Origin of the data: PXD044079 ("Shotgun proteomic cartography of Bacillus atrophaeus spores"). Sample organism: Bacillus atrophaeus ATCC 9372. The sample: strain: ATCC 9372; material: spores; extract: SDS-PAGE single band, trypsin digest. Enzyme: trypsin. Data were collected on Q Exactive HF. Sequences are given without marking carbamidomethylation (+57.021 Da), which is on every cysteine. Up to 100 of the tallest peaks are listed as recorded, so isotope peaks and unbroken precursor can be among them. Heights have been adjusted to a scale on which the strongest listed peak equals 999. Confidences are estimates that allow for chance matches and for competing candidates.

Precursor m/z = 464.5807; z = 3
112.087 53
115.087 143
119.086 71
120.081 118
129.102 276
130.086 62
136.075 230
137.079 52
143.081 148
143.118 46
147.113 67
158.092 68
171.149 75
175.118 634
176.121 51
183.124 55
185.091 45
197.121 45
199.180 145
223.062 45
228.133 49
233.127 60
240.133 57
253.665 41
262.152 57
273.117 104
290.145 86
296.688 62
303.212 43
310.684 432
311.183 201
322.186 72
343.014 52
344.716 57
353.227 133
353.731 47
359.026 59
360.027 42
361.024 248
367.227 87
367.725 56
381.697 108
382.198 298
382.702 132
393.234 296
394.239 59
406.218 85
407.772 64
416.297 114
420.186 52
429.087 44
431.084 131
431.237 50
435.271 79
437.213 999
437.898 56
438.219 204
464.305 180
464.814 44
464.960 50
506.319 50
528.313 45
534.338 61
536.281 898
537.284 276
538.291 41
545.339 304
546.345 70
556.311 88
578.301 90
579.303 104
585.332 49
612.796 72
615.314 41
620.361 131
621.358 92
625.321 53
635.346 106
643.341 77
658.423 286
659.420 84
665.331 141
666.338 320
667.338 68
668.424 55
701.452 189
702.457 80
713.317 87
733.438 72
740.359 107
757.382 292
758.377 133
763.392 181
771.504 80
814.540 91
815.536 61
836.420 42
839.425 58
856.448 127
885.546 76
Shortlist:
  AAEKGVSNVVFDR, confident
Elemental formula: C60H98N18O20
Mass error: -0.1 ppm
Matched intensity: 38%
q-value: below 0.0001
Species: Bacillus atrophaeus
Measured neutral mass: 1390.720 Da
Order taken from the database: E3-V6
Matched peaks: 175.118 y1+; 290.145 y2+; 437.213 y3+; 536.281 y4+; 635.346 y5+; 836.420 y7+; 143.081 b2+; 556.311 b6+; 643.341 b7+; 757.382 b8+; 856.448 b9+; 158.092 y1-NH3+; 273.117 y2-NH3+; 420.186 y3-NH3+; 740.359 b8-NH3+; 839.425 b9-NH3+; 115.087 a2+; 528.313 a6+; 112.087 Imm-R-NH3; 120.081 Imm-F; 176.121 y1+ 13C; 438.219 y3+ 13C; 537.284 y4+ 13C; 538.291 y4+ 13C2